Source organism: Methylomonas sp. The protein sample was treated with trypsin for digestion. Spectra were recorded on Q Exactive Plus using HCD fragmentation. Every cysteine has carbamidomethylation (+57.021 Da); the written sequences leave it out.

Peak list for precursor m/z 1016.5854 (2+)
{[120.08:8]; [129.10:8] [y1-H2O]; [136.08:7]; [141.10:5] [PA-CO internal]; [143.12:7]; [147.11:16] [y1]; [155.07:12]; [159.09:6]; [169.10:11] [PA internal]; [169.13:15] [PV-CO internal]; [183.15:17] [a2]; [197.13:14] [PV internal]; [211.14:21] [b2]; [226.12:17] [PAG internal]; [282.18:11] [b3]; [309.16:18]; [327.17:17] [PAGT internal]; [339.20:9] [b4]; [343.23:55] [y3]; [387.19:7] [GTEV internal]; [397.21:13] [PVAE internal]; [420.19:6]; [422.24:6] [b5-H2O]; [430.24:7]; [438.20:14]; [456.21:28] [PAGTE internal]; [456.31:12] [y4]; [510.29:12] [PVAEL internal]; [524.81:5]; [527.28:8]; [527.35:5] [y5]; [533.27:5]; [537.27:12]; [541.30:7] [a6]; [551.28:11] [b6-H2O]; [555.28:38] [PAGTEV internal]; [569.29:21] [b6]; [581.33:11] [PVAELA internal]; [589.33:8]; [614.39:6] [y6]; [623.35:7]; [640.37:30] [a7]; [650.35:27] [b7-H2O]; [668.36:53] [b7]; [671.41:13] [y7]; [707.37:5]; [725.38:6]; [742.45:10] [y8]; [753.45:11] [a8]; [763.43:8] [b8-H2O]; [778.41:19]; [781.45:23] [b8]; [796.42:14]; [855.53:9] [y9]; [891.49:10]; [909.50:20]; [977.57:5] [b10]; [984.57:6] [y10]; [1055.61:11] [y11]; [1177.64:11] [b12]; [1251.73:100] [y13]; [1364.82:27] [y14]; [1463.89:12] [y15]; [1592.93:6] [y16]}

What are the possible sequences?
{"LPAGTEVLPVAELAGSALPVK": "99%"}

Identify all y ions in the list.
y1, y3, y4, y5, y6, y7, y8, y9, y10, y11, y13, y14, y15 and y16.